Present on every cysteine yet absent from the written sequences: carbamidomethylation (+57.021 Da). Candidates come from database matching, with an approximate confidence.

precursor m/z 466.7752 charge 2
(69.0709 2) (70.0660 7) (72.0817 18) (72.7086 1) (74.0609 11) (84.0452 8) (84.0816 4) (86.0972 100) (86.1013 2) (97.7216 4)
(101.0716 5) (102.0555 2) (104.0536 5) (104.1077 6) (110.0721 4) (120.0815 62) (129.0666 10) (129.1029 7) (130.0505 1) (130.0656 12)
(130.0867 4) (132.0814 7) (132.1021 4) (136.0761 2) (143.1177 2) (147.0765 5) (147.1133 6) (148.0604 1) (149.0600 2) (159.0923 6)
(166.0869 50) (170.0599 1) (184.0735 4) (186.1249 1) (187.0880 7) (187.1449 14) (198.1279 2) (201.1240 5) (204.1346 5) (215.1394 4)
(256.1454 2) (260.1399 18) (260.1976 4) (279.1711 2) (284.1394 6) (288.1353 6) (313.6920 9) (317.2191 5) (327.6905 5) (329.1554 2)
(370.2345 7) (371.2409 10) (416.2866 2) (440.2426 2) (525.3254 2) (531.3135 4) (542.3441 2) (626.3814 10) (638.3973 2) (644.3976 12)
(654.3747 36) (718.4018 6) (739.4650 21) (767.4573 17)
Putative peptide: TLRPWIF
Reliability: medium
Peaks accounted for:
166.0869 → y(1)
279.1711 → y(2)
718.4018 → y(5)
215.1394 → b(2)
371.2409 → b(3)
654.3747 → b(5)
327.6905 → b(5)++
767.4573 → b(6)
74.0609 → a(1)
187.1449 → a(2)
626.3814 → a(5)
739.4650 → a(6)
256.1454 → int(PW-CO)
284.1394 → int(PW)
440.2426 → int(RPW)
70.0660 → immonium P
86.0972 → immonium L/I
120.0815 → immonium F
159.0923 → immonium W

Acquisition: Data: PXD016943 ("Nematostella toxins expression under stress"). Taxon: Nematostella vectensis. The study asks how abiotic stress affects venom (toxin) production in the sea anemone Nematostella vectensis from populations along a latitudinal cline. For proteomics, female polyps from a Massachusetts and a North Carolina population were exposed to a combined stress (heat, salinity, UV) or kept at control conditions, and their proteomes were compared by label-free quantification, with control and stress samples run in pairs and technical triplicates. Recorded for this sample: material: whole polyps (3 females pooled); strain: North Carolina population; treatment: control (20 °C, normal conditions). The sample was digested using trypsin. Mass spectrometer: Q Exactive. Fragmentation method: HCD.